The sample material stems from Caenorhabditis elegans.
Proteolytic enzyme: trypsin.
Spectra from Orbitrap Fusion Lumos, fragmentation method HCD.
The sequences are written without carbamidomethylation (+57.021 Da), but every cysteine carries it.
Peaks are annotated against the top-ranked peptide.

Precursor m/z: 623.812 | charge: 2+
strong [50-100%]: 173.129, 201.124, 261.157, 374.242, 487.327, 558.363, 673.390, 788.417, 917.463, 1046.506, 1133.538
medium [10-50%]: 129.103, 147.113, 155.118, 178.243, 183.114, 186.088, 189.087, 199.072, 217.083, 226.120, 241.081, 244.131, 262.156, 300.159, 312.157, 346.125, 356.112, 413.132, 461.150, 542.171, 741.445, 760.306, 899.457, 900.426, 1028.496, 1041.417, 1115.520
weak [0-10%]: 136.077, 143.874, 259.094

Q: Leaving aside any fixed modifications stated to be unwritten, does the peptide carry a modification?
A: Yes, modified as follows: deamidation on N6.

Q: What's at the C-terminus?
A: K, that is, lysine.

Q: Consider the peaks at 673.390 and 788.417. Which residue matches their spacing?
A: The match is aspartate (D): gap 115.027, residue mass 115.027.

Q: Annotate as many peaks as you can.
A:
  147.113 y(1)
  261.157 y(2)
  374.242 y(3)
  487.327 y(4)
  558.363 y(5)
  673.390 y(6)
  788.417 y(7)
  917.463 y(8)
  1046.506 y(9)
  1133.538 y(10)
  201.124 b(2)
  760.306 b(7)
  129.103 y(1)-H2O
  244.131 y(2)-NH3
  899.457 y(8)-H2O
  1028.496 y(9)-H2O
  1115.520 y(10)-H2O
  183.114 b(2)-H2O
  312.157 b(3)-H2O
  173.129 a(2)
  189.087 int(SE-CO)
  199.072 int(SE-H2O)
  217.083 int(SE)
  241.081 int(EE-H2O)
  259.094 int(EE)
  300.159 int(N(deam)AI)
  346.125 int(SEE)

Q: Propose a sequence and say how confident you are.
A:
1) LSEEDN(deam)AILNK	near certain, 99%

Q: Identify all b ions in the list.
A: b2 and b7.

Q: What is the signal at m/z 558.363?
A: m/z 558.363 is identified as y(5), representing the last 5 residues (AILNK), charge 1+.

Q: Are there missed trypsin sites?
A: No missed cleavages.

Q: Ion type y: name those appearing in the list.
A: y1, y2, y3, y4, y5, y6, y7, y8, y9 and y10.